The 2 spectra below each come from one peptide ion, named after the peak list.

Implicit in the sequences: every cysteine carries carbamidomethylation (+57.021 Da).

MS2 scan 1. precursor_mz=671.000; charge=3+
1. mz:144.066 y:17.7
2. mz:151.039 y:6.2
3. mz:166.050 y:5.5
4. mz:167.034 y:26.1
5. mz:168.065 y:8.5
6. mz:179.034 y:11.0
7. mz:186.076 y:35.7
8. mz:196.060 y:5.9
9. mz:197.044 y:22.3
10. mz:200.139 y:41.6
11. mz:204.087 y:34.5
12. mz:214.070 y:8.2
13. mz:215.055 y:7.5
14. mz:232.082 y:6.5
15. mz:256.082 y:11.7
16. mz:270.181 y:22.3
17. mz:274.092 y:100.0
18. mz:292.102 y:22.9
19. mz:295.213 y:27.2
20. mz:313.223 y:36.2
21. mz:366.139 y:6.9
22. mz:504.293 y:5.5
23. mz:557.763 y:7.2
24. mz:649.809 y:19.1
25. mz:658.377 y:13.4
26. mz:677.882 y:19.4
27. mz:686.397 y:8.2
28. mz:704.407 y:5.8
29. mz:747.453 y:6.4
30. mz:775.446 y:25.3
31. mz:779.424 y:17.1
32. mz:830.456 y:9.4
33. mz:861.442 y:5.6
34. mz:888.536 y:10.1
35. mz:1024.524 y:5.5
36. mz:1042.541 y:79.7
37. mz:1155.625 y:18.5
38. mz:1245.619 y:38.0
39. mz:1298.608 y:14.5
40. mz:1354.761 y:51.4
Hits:
* AKLPDATPTELAK, carrying O-linked sugar of composition HexNAc1Hex1NeuAc1 (+656.228 Da) at an undetermined site	0.90
Measured neutral mass: 2009.978 Da
Assigned peaks:
| m/z | ion |
|---|---|
| 658.377 | y6 |
| 830.456 | y8 |
| 1042.541 | y10 |
| 1155.625 | y11 |
| 200.139 | b2 |
| 313.223 | b3 |
| 1024.524 | b10 |
| 295.213 | b3-H2O |
| 144.066 | ox HexNAc fragment |
| 168.065 | ox HexNAc-2H2O |
| 186.076 | ox HexNAc-H2O |
| 204.087 | ox HexNAc |
| 274.092 | ox NeuAc-H2O |
| 292.102 | ox NeuAc |
| 366.139 | ox HexHexNAc |
| 677.882 | Y0^2+ |
| 779.424 | Y1^2+ |
| 1354.761 | Y0 |

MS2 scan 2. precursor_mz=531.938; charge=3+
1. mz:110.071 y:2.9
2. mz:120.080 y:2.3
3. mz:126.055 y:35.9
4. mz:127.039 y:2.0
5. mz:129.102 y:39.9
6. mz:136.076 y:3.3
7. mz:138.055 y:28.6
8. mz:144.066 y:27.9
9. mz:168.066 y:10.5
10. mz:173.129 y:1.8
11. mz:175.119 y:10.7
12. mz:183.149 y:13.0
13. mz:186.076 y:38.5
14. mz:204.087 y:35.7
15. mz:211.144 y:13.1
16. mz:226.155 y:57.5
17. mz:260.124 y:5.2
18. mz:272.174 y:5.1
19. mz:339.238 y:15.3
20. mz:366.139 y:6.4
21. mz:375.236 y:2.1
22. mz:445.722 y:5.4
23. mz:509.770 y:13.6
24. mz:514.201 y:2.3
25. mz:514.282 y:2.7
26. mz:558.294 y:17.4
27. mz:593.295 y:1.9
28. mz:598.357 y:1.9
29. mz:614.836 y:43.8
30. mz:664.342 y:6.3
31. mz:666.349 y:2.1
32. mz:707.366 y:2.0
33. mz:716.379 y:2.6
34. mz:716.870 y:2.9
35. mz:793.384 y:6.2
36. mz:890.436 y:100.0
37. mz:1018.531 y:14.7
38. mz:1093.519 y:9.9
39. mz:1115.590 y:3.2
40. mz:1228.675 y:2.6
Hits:
* IPKPEASFSPR, carrying O-linked sugar of composition HexNAc1Hex1 (+365.132 Da) at an undetermined site	0.90
Measured neutral mass: 1592.792 Da
Assigned peaks:
| m/z | ion |
|---|---|
| 175.119 | y1 |
| 272.174 | y2 |
| 664.342 | y6 |
| 793.384 | y7 |
| 890.436 | y8 |
| 445.722 | y8^2+ |
| 1018.531 | y9 |
| 509.770 | y9^2+ |
| 1115.590 | y10 |
| 558.294 | y10^2+ |
| 211.144 | b2 |
| 339.238 | b3 |
| 183.149 | a2 |
| 138.055 | ox HexNAc fragment |
| 144.066 | ox HexNAc fragment |
| 168.066 | ox HexNAc-2H2O |
| 186.076 | ox HexNAc-H2O |
| 204.087 | ox HexNAc |
| 366.139 | ox HexHexNAc |
| 614.836 | Y0^2+ |
| 716.379 | Y1^2+ |
| 1228.675 | Y0 |
| 226.155 | int(PK) |
| 120.080 | F immonium |

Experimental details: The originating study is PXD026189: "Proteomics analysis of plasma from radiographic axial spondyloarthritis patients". The biological material was derived from Homo sapiens. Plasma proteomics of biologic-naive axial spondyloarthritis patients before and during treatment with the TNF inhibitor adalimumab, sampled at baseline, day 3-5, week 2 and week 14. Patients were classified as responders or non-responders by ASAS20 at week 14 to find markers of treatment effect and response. Peptides were produced with trypsin as the protease. The spectra were recorded on Q Exactive HF.